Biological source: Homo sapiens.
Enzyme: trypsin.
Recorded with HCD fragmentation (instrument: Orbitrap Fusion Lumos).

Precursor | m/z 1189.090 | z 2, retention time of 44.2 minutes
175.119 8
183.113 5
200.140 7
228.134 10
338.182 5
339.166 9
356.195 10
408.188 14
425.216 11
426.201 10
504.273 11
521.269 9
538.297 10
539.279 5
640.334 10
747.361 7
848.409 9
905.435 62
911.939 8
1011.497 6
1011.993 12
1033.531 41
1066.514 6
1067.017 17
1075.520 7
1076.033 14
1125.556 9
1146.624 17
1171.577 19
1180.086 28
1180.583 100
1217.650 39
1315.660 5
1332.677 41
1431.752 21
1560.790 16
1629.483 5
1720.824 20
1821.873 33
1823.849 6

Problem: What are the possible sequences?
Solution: QVQSLTC(+57.02)EVDALKGTNESLER
P(correct): 0.99

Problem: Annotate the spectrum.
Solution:
  1180.58 precursor-NH3++
  905.44 y8
  1332.68 y12
  1033.53 y9
  1217.65 y11
  1821.87 y16
  1180.09 precursor-H2O++
  1431.75 y13
  1720.82 y15
  1146.62 y10
  1067.02 y19-NH3++
  1560.79 y14
  1011.99 y18++ isotope
  504.27 y4
  425.22 b4-H2O
  538.30 b5-H2O
  228.13 b2
  426.20 b4-NH3
  356.20 b3
  640.33 b6-NH3
  848.41 y7
  339.17 b3-NH3
  175.12 y1
  200.14 a2
  747.36 y6
  1075.52 y19++
  1066.51 y19-H2O++
  1011.50 y18++
  1315.66 y12-NH3
  539.28 b5-NH3
  338.18 b3-H2O

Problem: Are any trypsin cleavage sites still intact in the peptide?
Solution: Count: 1. Location: after K13.

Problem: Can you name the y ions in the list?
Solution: y1, y4, y6, y7, y8, y9, y10, y11, y12, y13, y14, y15, y16, y18 and y19.